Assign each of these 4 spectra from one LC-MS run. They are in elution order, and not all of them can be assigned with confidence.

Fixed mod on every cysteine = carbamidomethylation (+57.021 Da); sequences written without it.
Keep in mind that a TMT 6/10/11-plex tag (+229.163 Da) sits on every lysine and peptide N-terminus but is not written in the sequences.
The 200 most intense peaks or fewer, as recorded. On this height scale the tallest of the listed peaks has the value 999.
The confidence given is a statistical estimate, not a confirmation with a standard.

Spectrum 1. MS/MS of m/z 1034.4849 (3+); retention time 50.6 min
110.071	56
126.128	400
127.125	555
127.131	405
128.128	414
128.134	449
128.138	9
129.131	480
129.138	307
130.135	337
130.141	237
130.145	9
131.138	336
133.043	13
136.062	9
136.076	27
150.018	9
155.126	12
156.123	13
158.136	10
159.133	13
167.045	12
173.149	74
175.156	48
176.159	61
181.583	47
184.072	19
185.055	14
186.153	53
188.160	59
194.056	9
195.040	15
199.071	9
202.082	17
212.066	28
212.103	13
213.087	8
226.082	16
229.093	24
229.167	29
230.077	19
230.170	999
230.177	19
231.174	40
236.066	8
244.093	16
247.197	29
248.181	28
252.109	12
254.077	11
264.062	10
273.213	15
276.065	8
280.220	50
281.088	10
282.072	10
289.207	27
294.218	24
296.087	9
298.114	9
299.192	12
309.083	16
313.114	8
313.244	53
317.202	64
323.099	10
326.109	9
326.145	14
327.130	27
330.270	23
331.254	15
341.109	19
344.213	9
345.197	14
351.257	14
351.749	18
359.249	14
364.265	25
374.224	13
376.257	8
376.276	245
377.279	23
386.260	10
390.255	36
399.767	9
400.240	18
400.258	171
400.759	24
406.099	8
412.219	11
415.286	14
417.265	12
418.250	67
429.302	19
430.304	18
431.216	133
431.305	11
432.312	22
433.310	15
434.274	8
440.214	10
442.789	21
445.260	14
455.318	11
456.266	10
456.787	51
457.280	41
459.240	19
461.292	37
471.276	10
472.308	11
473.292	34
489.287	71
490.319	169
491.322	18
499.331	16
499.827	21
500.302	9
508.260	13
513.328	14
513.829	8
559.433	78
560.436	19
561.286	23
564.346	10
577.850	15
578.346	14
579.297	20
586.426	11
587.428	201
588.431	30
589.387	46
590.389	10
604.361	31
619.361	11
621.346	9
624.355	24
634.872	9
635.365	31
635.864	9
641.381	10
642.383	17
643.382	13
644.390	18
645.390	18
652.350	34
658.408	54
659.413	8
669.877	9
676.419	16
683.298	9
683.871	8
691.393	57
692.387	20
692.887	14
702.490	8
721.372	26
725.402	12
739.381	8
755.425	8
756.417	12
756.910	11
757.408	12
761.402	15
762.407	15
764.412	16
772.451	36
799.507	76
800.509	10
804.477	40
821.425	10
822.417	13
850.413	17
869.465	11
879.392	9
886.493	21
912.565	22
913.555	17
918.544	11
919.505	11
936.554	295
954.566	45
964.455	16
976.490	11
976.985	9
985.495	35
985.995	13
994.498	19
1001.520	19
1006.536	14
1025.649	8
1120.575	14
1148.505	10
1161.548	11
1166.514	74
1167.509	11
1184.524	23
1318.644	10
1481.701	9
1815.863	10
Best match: KPN(deam)NIENNEES(ph)NCDNNSVNK (possible, 55%); KPNNIEN(deam)NEES(ph)NCDNNSVNK (unlikely, 20%)
Peaks accounted for, assuming the first: y1 +K 376.28, y2 +N 490.32, y3 +V 589.39, y4 +S 676.42, b1 +K 587.43, b1 2+ 294.22, b3 +PN(deam) 799.51, b3 2+ 400.26, b4 +N 913.56, b4 2+ 457.28, b7 2+ +IEN 635.37, b8 2+ +N 692.39, b9 2+ +E 756.91, b10 2+ +E 821.43, y1-NH3 359.25, y2-H2O 472.31, y2-NH3 473.29, y4-H2O 658.41, y5-H2O 772.45, y6-H2O 886.49, y7-H2O 1001.52, y8-H2O 1161.55, b8-NH3 2+ 683.87, a1 559.43, internal PN(deam)N 327.13, internal PN(deam)NI 440.21, internal PN(deam)NIEN 683.30, imm C(cam) 133.04, whole tag 230.17, reporter ion 126.13, reporter ion 127.13, reporter ion 127.13, reporter ion 128.13, reporter ion 128.13, reporter ion 128.14, reporter ion 129.13, reporter ion 129.14, reporter ion 130.14, reporter ion 130.14, reporter ion 130.15, reporter ion 131.14, whole tag iso1 231.17, y1 iso1 377.28, b3 2+ iso1 400.76, y2 iso1 491.32, a1 iso1 560.44, b1 iso1 588.43, y3 iso1 590.39, b7 2+ iso1 635.86, y4-H2O iso1 659.41, b8 2+ iso1 692.89, b9 2+ iso1 757.41, b3 iso1 800.51

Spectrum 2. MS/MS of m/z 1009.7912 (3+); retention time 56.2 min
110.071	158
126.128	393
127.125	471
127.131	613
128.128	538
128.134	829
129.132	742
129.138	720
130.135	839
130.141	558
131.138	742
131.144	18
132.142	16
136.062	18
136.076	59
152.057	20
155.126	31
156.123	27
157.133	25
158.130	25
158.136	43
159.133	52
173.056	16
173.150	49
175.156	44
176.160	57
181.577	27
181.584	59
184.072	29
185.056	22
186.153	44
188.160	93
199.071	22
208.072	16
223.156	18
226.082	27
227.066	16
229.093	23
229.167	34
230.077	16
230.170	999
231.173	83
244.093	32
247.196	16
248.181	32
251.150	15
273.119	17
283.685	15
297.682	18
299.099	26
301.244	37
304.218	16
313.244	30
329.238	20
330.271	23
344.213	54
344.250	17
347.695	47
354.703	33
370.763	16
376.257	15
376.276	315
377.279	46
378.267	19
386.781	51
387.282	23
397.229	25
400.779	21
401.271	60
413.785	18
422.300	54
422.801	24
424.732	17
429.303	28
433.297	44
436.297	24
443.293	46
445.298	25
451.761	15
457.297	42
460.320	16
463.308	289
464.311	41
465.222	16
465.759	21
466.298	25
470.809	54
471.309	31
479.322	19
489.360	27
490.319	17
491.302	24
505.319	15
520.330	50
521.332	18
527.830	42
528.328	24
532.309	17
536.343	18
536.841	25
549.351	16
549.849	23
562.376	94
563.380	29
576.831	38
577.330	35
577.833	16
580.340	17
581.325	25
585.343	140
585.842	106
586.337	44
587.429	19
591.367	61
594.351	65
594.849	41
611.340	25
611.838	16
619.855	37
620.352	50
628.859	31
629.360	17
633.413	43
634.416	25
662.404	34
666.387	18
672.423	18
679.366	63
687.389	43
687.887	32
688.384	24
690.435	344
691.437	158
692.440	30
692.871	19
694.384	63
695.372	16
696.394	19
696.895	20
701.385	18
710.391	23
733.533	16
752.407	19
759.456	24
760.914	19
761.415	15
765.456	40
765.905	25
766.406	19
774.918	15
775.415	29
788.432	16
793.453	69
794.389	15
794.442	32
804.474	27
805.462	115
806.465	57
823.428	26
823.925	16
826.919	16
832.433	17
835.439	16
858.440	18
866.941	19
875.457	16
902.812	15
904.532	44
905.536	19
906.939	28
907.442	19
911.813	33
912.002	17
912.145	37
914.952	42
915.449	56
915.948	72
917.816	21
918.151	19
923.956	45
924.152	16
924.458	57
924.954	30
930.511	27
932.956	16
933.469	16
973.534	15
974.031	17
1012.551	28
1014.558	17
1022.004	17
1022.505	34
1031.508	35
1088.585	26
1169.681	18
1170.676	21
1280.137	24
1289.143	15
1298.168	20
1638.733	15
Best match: VHNNVHIS(ph)ANSNDGTSYNN(deam)GMDK (possible, 40%); VHNNVHIS(ph)ANSN(deam)DGTSYNNGMDK (unlikely, 5%); VHNNVHIS(ph)AN(deam)SNDGTSYNNGMDK (unlikely, 5%)
Peaks accounted for, assuming the first: y1 +K 376.28, y2 +D 491.30, y4 +GM 679.37, y5 +N(deam) 794.39, b1 +V 329.24, b2 +H 466.30, b3 +N 580.34, b4 +N 694.38, b4 2+ 347.70, b5 +V 793.45, b5 2+ 397.23, b6 +H 930.51, b6 2+ 465.76, b11-H3PO4 2+ 692.87, a1 301.24, a4 666.39, a5 765.46, imm H 110.07, imm Y 136.08, whole tag 230.17, reporter ion 126.13, reporter ion 127.13, reporter ion 127.13, reporter ion 128.13, reporter ion 128.13, reporter ion 129.13, reporter ion 129.14, reporter ion 130.14, reporter ion 130.14, reporter ion 131.14, reporter ion 131.14, reporter ion iso1 132.14, whole tag iso1 231.17, y1 iso1 377.28

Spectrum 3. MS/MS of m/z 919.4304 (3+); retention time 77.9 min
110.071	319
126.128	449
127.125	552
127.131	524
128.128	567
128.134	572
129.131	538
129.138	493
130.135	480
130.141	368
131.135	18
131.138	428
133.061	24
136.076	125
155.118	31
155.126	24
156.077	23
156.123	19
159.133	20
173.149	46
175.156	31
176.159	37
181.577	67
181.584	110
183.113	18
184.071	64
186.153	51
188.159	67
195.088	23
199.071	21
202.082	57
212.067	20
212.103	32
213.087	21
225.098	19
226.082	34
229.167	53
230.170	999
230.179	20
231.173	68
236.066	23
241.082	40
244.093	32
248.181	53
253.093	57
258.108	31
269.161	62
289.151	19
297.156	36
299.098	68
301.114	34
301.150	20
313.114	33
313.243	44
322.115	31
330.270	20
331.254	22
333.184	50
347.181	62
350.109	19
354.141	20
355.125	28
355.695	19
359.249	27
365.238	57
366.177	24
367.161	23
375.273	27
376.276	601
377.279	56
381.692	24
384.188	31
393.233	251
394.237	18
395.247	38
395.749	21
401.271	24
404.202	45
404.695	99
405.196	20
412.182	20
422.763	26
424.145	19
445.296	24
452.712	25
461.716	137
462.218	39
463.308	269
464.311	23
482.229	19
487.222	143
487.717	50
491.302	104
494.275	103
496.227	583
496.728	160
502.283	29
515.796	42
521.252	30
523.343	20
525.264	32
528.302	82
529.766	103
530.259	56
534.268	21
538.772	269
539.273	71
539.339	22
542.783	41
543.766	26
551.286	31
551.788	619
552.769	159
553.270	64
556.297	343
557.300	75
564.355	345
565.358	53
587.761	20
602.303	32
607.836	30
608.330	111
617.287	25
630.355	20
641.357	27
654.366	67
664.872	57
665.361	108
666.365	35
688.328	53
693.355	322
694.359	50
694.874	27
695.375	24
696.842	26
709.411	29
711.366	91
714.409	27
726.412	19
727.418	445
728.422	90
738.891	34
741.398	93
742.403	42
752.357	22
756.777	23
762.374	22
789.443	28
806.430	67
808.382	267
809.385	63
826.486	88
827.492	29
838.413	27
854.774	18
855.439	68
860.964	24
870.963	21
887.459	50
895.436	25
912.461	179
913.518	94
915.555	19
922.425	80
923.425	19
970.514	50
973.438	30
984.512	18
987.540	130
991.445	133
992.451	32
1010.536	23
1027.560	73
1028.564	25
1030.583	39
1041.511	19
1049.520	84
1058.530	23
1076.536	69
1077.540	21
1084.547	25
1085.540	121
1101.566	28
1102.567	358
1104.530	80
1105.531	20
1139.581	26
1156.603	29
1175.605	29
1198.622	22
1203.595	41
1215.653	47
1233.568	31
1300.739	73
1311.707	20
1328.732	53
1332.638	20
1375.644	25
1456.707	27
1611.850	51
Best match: YYHNNS(ph)IVGDQENSVYTSK (probable, 90%)
Peaks accounted for: y1 +K 376.28, y2 +S 463.31, y3 +T 564.36, y4 +Y 727.42, y5 +V 826.49, y6 +S 913.52, y7 +N 1027.56, y8 +E 1156.60, y11 +GDQ 1456.71, b1 +Y 393.23, b2 +Y 556.30, b3 +H 693.36, b3 2+ 347.18, b4 2+ +N 404.20, y1-NH3 359.25, y2-H2O 445.30, y4-H2O 709.41, y7-NH3 1010.54, y8-NH3 1139.58, b5-NH3 2+ 452.71, a1 365.24, a2 528.30, a3 665.36, internal GDQ 301.11, internal NSV 301.15, imm H 110.07, imm Y 136.08, whole tag 230.17, reporter ion 126.13, reporter ion 127.13, reporter ion 127.13, reporter ion 128.13, reporter ion 128.13, reporter ion 129.13, reporter ion 129.14, reporter ion 130.14, reporter ion 130.14, reporter ion 131.14, reporter ion 131.14, whole tag iso1 231.17, y1 iso1 377.28, b1 iso1 394.24, y2 iso1 464.31, b2 iso1 557.30, y3 iso1 565.36, a3 iso1 666.37, b3 iso1 694.36, y4 iso1 728.42, y5 iso1 827.49, y7 iso1 1028.56

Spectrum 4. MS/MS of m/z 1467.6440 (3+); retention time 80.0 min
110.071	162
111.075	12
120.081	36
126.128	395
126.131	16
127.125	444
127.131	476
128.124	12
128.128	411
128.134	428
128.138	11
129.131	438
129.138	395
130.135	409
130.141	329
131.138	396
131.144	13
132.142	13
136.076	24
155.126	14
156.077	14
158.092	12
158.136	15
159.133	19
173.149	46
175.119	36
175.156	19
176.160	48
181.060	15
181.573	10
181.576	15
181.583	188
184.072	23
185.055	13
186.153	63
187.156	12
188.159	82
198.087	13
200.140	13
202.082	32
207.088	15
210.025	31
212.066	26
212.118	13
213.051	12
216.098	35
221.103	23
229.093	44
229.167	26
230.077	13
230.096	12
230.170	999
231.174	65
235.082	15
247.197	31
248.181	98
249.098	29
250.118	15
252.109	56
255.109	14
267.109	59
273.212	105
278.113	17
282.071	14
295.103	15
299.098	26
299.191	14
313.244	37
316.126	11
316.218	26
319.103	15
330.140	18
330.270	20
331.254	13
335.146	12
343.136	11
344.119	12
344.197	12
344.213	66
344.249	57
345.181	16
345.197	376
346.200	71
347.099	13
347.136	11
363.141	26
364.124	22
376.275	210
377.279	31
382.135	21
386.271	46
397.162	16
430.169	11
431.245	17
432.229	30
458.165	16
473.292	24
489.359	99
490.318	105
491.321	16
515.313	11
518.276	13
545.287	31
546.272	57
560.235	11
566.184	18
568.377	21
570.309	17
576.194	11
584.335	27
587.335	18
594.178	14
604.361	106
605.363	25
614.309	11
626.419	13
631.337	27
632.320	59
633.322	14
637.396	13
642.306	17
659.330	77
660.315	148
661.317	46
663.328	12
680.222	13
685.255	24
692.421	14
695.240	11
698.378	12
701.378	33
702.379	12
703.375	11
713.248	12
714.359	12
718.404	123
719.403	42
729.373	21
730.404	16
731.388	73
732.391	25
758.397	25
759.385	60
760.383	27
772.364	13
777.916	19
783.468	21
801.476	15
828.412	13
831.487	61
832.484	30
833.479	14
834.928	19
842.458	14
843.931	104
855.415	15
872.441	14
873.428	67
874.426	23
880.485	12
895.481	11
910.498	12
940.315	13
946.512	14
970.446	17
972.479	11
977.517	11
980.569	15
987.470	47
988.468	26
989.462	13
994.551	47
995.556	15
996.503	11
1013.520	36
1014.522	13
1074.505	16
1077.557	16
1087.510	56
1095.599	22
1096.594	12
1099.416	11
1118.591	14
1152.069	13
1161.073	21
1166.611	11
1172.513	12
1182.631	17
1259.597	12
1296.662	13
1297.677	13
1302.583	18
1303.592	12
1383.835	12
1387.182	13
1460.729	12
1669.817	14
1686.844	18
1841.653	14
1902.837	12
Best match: N(deam)SNNVNNSNNTGNSQNLFS(ph)DDEHNYNSTYINNNK picked at isotope +1 (unlikely, 30%); NSNN(deam)VNNSNNTGNSQNLFS(ph)DDEHNYNSTYINNNK picked at isotope +1 (unlikely, 25%); NSN(deam)NVNNSNNTGNSQNLFS(ph)DDEHNYNSTYINNNK picked at isotope +1 (unlikely, 25%); NSNNVN(deam)NSNNTGNSQNLFS(ph)DDEHNYNSTYINNNK picked at isotope +1 (unlikely, 10%)
Peaks accounted for, assuming the first: y1 +K 376.28, y2 +N 490.32, y3 +N 604.36, y4 +N 718.40, y5 +I 831.49, y6 +Y 994.55, y7 +T 1095.60, y8 +S 1182.63, y9 +N 1296.66, b1 +N(deam) 345.20, b2 +S 432.23, b3 +N 546.27, b4 +N 660.32, b5 +V 759.39, b6 +N 873.43, b7 +N 987.47, b8 +S 1074.51, b10 +NN 1302.58, y2-NH3 473.29, y3-NH3 587.34, y4-NH3 701.38, y6-NH3 977.52, b4-H2O 642.31, b6-H2O 855.42, b7-NH3 970.45, a3 518.28, a4 632.32, a5 731.39, internal SNN 316.13, internal NNT 330.14, internal NNN 343.14, internal DEH-H2O 364.12, internal DEH 382.14, internal NNSN 430.17, imm H 110.07, imm F 120.08, imm Y 136.08, whole tag 230.17, reporter ion 126.13, reporter ion 126.13, reporter ion 127.13, reporter ion 127.13, reporter ion 128.12, reporter ion 128.13, reporter ion 128.13, reporter ion 128.14, reporter ion 129.13, reporter ion 129.14, reporter ion 130.14, reporter ion 130.14, reporter ion 131.14, reporter ion 131.14, imm H iso1 111.08, reporter ion iso1 132.14, whole tag iso1 231.17, b1 iso1 346.20, y1 iso1 377.28, y2 iso1 491.32, y3 iso1 605.36, a4 iso1 633.32, b4 iso1 661.32, y4-NH3 iso1 702.38, y4-NH3 iso2 703.38, y4 iso1 719.40, a5 iso1 732.39, b5 iso1 760.38, y5 iso1 832.48, b6 iso1 874.43, b7 iso1 988.47, y6 iso1 995.56, y7 iso1 1096.59, b10 iso1 1303.59

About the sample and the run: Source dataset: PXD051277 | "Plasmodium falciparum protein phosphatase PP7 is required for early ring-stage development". Sampled organism(s): Plasmodium falciparum 3D7. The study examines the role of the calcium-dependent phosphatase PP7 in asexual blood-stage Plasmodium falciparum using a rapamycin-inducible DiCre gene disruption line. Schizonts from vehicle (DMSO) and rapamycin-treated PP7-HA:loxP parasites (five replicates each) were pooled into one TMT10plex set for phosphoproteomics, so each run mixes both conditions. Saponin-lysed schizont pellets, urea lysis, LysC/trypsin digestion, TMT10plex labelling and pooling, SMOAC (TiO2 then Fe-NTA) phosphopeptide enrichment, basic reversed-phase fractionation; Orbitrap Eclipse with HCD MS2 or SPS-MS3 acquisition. Conditions of this sample: strain: 3D7 DiCre PP7-HA:loxP; material: schizonts (saponin-lysed parasite pellet); medium: RPMI 1640 with Albumax II in human erythrocytes; extract: SMOAC phosphopeptide enrichment, basic reversed-phase fractionation; tmt channels: vehicle (DMSO) vs rapamycin-induced PP7 disruption, 5 each; fraction: fraction 4. Digestion: trypsin. The fragmentation method was HCD, and the measurements were made on Orbitrap Eclipse.